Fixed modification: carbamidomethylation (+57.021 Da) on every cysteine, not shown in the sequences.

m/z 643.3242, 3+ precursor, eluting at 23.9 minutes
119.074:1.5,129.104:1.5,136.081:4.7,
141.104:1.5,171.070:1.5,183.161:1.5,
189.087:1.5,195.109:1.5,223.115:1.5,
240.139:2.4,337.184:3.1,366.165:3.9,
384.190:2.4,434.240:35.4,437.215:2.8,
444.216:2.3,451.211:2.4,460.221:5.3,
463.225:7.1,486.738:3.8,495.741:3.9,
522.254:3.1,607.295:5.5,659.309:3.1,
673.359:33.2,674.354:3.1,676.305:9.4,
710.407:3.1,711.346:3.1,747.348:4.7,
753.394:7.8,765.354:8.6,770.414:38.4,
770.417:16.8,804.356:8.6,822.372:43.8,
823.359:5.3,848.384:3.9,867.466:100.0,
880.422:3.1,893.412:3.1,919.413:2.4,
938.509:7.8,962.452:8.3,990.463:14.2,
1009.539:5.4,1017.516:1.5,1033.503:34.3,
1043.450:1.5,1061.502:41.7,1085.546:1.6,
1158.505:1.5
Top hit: GRETYSAGPAAPPPISGGSR
Conf.: 99%
Lower-ranked matches: none
Modifications: none
Formula: C82H130N26O28
Precursor mass error: -2.1 ppm
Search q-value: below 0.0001
Residues whose order the peaks leave open: G1-T4, S6-A7, P14-I15, S16-R20
Annotated peaks: 867.47 = y9, 822.37 = b8, 1061.50 = b11, 770.41 = y8, 434.24 = y9++, 1033.50 = a11, 673.36 = y7, 990.46 = b10, 676.31 = b6-H2O, 804.36 = b8-H2O, 765.35 = b7, 938.51 = y10, 753.39 = y8-NH3, 463.23 = y5, 607.30 = b5, 1009.54 = y11, 460.22 = b9++, 747.35 = b7-H2O, 495.74 = b10++, 486.74 = b10-H2O++, 522.25 = b11-H2O++, 337.18 = y7++, 451.21 = b9-H2O++, 919.41 = b9, 444.22 = b4, 223.12 = y5-H2O++

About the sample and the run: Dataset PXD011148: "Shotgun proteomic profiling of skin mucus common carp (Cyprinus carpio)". Derived from Cyprinus carpio. Conditions of this sample: material: skin mucus; treatment: non-exposed control; group: non-exposed control. Enzyme used for proteolysis: trypsin. Data acquired on TripleTOF 5600.